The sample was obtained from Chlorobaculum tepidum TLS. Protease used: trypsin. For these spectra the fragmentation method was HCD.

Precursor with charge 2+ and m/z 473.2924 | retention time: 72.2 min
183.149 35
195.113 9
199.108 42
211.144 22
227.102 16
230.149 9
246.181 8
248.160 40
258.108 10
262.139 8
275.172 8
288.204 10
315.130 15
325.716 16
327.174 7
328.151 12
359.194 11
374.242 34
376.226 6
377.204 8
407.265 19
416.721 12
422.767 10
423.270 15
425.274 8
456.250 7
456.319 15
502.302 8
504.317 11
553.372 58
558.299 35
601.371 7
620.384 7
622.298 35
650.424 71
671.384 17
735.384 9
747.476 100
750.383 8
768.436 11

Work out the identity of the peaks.
747.476 y7, 650.424 y6, 553.372 y5, 199.108 b2, 183.149 internal PL-28, 374.242 y7^2, 211.144 internal PL, 407.265 internal PPLV, 325.716 y6^2, 456.319 y4, 504.317 internal PPPLV, 422.767 y8^2, 195.113 internal PP, 246.181 y2, 502.302 internal PPPPL, 601.371 internal PPPPLV

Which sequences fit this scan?
TPPPPPLVK
Confidence in the match: 0.99

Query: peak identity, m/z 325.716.
m/z 325.716 is y6^2: the last 6 residues (PPPLVK), charge 2+.

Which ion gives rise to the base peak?
The peak at m/z 747.476 belongs to y7, i.e. the last 7 residues (PPPPLVK), charge 1+.

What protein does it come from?
Succinate/fumarate oxidoreductase, iron-sulfur protein, putative (CT2041, Q8KAW0), residues 308 to 316.

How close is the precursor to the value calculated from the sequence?
By calculation the m/z is 473.2920, which means an error of +0.8 ppm.